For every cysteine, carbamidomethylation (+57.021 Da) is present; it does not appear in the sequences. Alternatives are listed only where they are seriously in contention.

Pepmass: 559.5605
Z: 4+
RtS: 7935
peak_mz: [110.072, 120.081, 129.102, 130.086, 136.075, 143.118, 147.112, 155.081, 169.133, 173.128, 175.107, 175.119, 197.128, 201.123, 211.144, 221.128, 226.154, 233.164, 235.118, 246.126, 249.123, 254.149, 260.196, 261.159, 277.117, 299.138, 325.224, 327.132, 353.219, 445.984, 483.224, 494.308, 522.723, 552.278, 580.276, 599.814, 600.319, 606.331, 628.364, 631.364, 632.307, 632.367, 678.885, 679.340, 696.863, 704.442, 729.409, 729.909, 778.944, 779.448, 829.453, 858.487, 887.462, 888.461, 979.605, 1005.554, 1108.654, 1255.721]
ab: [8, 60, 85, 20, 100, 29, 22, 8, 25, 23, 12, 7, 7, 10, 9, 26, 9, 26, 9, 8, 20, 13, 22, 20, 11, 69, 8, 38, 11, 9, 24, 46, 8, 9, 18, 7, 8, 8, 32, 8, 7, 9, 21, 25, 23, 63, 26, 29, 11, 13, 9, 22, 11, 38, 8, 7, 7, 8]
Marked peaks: 147.112 = y1 | 260.196 = y2 | 494.308 = y4 | 704.442 = y6 | 979.605 = y8 | 1108.654 = y9 | 1255.721 = y10 | 628.364 = y10++ | 678.885 = y11++ | 729.409 = y12++ | 778.944 = y13++ | 327.132 = b2 | 483.224 = b4 | 580.276 = b5 | 679.340 = b6 | 129.102 = y1-H2O | 130.086 = y1-NH3 | 299.138 = a2 | 552.278 = a5 | 155.081 = internal GP | 169.133 = internal PV-CO | 173.128 = internal VT-CO | 197.128 = internal PV | 201.123 = internal VT | 211.144 = internal PL | 221.128 = internal TF-CO | 226.154 = internal KP | 235.118 = internal PH | 249.123 = internal TF | 254.149 = internal VGP | 277.117 = internal FE | 353.219 = internal VGPV | 110.072 = imm. H | 120.081 = imm. F | 136.075 = imm. Y | 729.909 = y12++ M+1 | 779.448 = y13++ M+1
Shortlist:
1. YYVGPVVTTFEFKPLPHIK 0.99
Chemical formula: C111H163N23O26
Mass error: -0.5 ppm
Backbone bonds with an ion: 13 of 18
Order taken from the database: V3-G4, F12-K13, P14-L15, P16-H17

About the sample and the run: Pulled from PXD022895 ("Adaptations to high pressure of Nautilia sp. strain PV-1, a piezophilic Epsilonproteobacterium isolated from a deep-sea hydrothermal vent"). Organism(s): Nautilia sp. PV-1. Cells lysed in Laemmli buffer with sonication and urea, SDS-PAGE gel bands trypsin-digested, peptides desalted on a precolumn and separated on a 75 µm nano column; label-free spectral counting on Q Exactive HF with nanoelectrospray. Sample conditions: strain: PV-1; material: cells; genome: NZ_CP026530. enzyme=trypsin. MS used: Q Exactive HF.